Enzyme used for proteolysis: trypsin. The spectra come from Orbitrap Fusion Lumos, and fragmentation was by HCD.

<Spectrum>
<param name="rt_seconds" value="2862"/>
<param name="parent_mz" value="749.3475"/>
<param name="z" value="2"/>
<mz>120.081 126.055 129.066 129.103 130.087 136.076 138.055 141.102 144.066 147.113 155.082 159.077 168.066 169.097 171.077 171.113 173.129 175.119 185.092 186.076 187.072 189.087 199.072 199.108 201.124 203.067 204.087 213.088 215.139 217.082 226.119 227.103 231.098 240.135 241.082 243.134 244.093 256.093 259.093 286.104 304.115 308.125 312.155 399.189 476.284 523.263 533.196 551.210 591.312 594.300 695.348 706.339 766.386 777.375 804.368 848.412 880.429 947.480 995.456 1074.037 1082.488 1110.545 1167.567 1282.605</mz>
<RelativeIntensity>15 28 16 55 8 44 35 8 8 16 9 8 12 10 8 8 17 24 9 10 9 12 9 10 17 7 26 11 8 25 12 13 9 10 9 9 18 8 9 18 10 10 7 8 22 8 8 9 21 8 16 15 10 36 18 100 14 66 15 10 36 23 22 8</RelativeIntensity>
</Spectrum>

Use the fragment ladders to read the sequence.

Given a precursor m/z of 749.3475 and a charge of 2+, the neutral mass equals 1496.680 Da.

For the y series, read from the C-terminus and start from water plus a proton (19.018):
y1 175.119: +156.101 = R
y? 476.284: +301.165 = an unread stretch
y? 591.312: +115.028 = D
y? 706.339: +115.027 = D
y? 777.375: +71.036 = A
y? 848.412: +71.037 = A
y? 947.480: +99.068 = V
y? 1110.545: +163.065 = Y
y? 1167.567: +57.022 = G
MH+ - last y ion: 330.12 = an unread stretch

b ladder as read from the N-terminus, with a proton (1.007) as the base:
b? 129.066: +128.059 = a gap that fits Q, or A + G (order open)
b? 244.093: +115.027 = D
b? 551.210: +307.117 = a gap that fits C(+57.02) + F (order open)

From b 244.093, y 1167.567 and the neutral mass: 87.03 = S

Together the steps give [128.059]DSGYVAADD[301.165]R, with each open stretch written as its mass.

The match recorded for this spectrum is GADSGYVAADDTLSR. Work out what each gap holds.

128.059 Da is GA, whose residues add up to 128.059.
301.165 Da is TLS, whose residues add up to 301.164.
Calculated mass 1496.674 Da; observed 1496.680 Da.

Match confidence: almost certain, 99%
Fragment annotation:
- y1, 175.119
- y4, 476.284
- y5, 591.312
- y6, 706.339
- y7, 777.375
- y8, 848.412
- y9, 947.480
- y10, 1110.545
- y11, 1167.567
- b2, 129.066
- b3, 244.093
- b6, 551.210
- b6-H2O, 533.196
- int(SGY), 308.125
- imm Y, 136.076